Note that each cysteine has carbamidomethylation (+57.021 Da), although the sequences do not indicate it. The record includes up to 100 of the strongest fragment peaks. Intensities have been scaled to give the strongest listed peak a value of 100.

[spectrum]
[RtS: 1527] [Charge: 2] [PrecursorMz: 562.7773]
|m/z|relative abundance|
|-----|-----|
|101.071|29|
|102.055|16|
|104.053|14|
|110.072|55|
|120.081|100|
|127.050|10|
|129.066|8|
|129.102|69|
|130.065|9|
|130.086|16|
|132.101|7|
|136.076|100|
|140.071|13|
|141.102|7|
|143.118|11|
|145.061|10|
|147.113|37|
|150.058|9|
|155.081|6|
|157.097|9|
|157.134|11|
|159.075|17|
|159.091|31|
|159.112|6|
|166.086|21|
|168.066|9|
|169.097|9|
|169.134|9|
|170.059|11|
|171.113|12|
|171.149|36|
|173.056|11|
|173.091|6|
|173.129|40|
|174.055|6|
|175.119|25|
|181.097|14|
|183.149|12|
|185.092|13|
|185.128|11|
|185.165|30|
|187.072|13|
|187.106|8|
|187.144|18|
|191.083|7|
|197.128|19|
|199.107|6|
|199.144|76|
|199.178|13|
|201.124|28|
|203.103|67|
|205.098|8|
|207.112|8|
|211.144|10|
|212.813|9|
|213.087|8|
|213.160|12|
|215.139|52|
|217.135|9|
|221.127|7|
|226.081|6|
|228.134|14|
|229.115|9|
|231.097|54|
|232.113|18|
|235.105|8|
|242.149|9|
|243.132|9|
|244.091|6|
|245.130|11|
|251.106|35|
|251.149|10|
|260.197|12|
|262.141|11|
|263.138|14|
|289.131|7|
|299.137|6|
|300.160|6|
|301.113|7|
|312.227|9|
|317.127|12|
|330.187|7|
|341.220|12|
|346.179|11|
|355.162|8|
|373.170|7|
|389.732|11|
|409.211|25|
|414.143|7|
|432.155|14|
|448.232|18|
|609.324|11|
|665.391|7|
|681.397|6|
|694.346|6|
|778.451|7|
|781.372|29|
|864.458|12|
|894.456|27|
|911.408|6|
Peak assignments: 102.055 is imm. E; 120.081 is imm. F; 129.102 is y1-H2O; 130.086 is y1-NH3; 147.113 is y1; 203.103 is a2; 213.087 is b2-H2O; 231.097 is b2; 262.141 is y2; 373.170 is internal-IGDS; 409.211 is y3; 609.324 is y5; 781.372 is y7; 894.456 is y8
Candidates, best first:
  TEIGDSIFDK	99%
Calculated mass: 1123.5397 Da | Matched intensity: 27% | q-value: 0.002 | Measured neutral mass: 1123.540 Da | Termini: one end was not made by the enzyme | Order not fixed by the main ion series: T1-E2, G4-D5, S6-I7

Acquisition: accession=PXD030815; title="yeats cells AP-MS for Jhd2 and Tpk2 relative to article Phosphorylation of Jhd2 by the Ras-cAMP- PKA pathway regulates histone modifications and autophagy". Taxonomy: Saccharomyces cerevisiae. Sample details: material: affinity-purified protein complexes from cell lysate; medium: YPD rich medium; time: grown to OD600 1.0; extract: anti-FLAG or IgG bead affinity purification, on-bead trypsin digest. Proteolysis was carried out with trypsin. The fragmentation method was HCD, and the measurements were made on Q Exactive HF.